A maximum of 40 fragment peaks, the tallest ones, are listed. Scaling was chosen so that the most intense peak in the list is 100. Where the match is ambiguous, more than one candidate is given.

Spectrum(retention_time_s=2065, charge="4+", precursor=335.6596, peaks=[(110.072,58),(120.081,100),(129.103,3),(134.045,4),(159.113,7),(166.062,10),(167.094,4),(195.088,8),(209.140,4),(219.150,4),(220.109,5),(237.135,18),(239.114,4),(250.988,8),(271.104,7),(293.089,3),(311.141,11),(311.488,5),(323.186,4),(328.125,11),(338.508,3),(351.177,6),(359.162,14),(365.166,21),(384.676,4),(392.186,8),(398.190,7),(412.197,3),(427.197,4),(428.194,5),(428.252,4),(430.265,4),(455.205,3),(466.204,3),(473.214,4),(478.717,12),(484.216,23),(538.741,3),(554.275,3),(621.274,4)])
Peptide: FVHTSFHGVGHD (confidence 0.99)
Molecular formula: C61H82N18O17 | From protein: Glucose 1,6-bisphosphate synthase (PGM2L1, Q6PCE3) | Protein positions: 260-271 | Protein's organism: Homo sapiens | Measured neutral mass: 1338.609 Da | Order not shown by the fragments: none
Peak labels:
* 110.072 = imm H
* 120.081 = imm F
* 134.045 = y1
* 167.094 = internal HG-CO
* 195.088 = internal HG
* 209.140 = internal VH-CO
* 219.150 = a2
* 237.135 = internal VH
* 239.114 = internal HT
* 271.104 = y2
* 311.141 = y6++
* 328.125 = y3
* 351.177 = b6-H2O++
* 365.166 = y10+++
* 384.676 = y7++
* 398.190 = y11+++
* 427.197 = y4
* 428.194 = y8++
* 466.204 = y5-H2O
* 473.214 = internal HTSF
* 478.717 = y9++
* 484.216 = y5
* 554.275 = b5-H2O
* 621.274 = y6

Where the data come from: The material is from Homo sapiens. Acquired with HCD fragmentation.